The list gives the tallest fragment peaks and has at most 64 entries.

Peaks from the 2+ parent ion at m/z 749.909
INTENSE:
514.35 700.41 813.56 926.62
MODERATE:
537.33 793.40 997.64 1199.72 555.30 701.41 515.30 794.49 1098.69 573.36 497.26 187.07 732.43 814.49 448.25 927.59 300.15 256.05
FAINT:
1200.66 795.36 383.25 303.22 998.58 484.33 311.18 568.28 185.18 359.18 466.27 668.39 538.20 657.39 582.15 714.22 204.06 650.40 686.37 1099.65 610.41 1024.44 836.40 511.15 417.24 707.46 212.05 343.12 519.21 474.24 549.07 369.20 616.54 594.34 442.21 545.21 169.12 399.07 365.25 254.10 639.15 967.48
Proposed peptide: EGITTAILGEPNVGK
Confidence: 0.99
Alternatives: nothing close
Modifications: none
Formula: C65H111N17O23
Monoisotopic mass: 1497.8039 Da
Precursor neutral mass: 1497.803 Da
Order taken from the database: E1-G2, G9-E10, G14-K15
Annotation:
169.12  b2-H2O
187.07  b2
204.06  y2
300.15  b3
303.22  y3
383.25  b4-H2O
417.24  y4
474.24  a5
484.33  b5-H2O
514.35  y5
515.30  y5 M+1
545.21  a6
555.30  b6-H2O
573.36  b6
668.39  b7-H2O
686.37  b7
700.41  y7
701.41  y7 M+1
813.56  y8
814.49  y8 M+1
926.62  y9
927.59  y9 M+1
967.48  b10-H2O
997.64  y10
998.58  y10 M+1
1098.69  y11
1099.65  y11 M+1
1199.72  y12
1200.66  y12 M+1

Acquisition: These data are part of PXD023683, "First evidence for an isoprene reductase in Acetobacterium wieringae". Recorded for this sample: organism: enrichment culture (Acetobacterium wieringae and Comamonas sp.); material: cells; medium: H2/bicarbonate minimal medium; treatment: isoprene; time: 10 days. Digest: trypsin. Fragmentation was carried out by HCD, with Orbitrap Fusion Lumos as the instrument. Fragments were measured at unit resolution, so match them within 0.5 m/z.